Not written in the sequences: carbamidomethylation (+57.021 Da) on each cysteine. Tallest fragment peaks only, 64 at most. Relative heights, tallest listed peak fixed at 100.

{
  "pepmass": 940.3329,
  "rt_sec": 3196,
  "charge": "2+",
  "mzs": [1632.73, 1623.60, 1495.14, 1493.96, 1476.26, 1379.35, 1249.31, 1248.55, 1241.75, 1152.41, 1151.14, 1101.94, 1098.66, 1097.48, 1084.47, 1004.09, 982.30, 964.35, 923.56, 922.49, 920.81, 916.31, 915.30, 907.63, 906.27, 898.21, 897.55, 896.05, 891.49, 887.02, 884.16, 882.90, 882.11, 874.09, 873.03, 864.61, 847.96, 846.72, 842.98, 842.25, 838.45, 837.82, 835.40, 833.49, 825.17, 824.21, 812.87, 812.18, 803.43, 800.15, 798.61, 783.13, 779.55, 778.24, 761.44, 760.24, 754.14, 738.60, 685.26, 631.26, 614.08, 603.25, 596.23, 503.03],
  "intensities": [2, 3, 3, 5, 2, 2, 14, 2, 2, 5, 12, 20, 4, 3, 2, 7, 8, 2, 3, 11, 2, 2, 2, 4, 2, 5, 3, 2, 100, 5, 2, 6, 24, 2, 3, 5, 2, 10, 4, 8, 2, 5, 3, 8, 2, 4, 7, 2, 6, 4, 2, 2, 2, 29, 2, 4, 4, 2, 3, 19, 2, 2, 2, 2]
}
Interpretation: KCQTLFGFDS(ph)DDES(ph)A (probable, 90%)
Mods: phosphorylation on S10 and phosphorylation on S14
Calculated mass: 1878.6420 Da
Error: +4.9 ppm
Bond coverage: 7 of 14
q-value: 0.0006
Stretches of unproven order: K1-L5, S10-D11, D12-E13, S14-A15
Fragment matches:
614.08: b5-NH3
631.26: b5
685.26: y6-H3PO4
760.24: b6-H2O
778.24: b6
783.13: y6
800.15: y7-H3PO4
835.40: b7
846.72: b14-H3PO4++
891.49: precursor-H3PO4++
898.21: y7
964.35: b8-H2O
982.30: b8
1004.09: y9-H3PO4
1097.48: b9
1101.94: y9
1151.14: y10-H3PO4
1249.31: y10
1379.35: b11
1623.60: b13

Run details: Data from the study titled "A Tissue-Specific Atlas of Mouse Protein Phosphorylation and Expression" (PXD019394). Material from Mus musculus was analysed. The sample: run type: fraction series; material: testis; extract: phosphopeptides, SCX-IMAC enrichment; fraction: 3. Digestion enzyme: trypsin. Spectra from LTQ Orbitrap, fragmentation method CID. MS2 resolution: low (0.5 m/z tolerance).